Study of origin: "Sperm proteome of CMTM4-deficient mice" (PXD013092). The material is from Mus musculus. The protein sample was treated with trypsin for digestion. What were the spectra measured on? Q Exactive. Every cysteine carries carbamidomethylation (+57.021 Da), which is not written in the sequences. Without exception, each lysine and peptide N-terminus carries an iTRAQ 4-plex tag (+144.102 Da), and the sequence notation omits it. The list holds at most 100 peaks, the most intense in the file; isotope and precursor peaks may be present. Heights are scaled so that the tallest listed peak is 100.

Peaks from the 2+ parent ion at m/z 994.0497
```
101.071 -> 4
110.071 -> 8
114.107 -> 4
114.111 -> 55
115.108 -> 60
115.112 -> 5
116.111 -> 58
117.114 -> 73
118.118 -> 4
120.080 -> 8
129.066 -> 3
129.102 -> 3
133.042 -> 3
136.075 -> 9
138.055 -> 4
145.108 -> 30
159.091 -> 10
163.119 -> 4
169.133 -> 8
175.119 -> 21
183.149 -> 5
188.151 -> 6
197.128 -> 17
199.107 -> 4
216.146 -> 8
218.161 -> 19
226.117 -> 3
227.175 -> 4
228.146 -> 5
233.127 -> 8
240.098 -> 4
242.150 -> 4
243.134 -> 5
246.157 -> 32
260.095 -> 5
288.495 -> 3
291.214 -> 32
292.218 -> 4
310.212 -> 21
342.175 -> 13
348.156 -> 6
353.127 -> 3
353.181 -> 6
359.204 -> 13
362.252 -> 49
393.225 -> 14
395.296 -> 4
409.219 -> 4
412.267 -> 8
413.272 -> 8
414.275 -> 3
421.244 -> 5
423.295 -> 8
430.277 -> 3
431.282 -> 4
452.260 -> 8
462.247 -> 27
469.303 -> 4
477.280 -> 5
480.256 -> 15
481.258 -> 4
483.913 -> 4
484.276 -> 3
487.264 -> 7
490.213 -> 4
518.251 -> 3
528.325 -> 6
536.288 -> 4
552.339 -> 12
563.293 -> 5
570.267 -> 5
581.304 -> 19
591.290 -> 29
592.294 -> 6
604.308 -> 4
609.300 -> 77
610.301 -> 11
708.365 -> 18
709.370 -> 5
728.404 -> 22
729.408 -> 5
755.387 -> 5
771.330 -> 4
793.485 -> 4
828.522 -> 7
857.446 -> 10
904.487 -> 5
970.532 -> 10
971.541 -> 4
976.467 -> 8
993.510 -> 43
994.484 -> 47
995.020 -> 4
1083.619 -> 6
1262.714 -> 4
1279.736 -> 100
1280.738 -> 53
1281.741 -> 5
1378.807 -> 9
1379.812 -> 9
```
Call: TFSEVPVLIELQQPSR - very strong, 99%
Molecular formula: C87[13C]3H147N22[15N]O27 | Monoisotopic mass: 1986.0908 Da | Precursor error: -3.0 ppm | Backbone bonds with an ion: 12 of 15 | Source protein: SPEM family member 3 (Spem3, A0A1B0GT45) | Order taken from the database: P6-V7, L11-Q12, P14-S15
Peak annotations: 101.071 imm Q; 114.107 reporter; 114.111 reporter; 115.108 reporter; 115.112 reporter; 116.111 reporter; 117.114 reporter; 118.118 reporter M+1; 120.080 imm F; 145.108 whole tag; 169.133 int. VP-28; 175.119 y1; 197.128 int. VP; 218.161 a1; 226.117 int. QP; 227.175 int. LI; 242.150 int. LQ; 243.134 int. IE; 246.157 b1; 310.212 int. PVL; 342.175 y3-17; 359.204 y3; 393.225 b2; 423.295 int. PVLI; 452.260 a3; 462.247 b3-18; 469.303 int. LIEL; 480.256 b3; 481.258 b3 M+1; 484.276 int. IELQ; 487.264 y4; 552.339 int. PVLIE; 581.304 a4; 591.290 b4-18; 592.294 b4-18 M+1; 609.300 b4; 610.301 b4 M+1; 708.365 b5; 709.370 b5 M+1; 728.404 y6; 729.408 y6 M+1; 857.446 y7; 904.487 b7; 970.532 y8; 971.541 y8 M+1; 1083.619 y9; 1262.714 y11-17; 1279.736 y11; 1280.738 y11 M+1; 1281.741 y11 M+2; 1378.807 y12; 1379.812 y12 M+1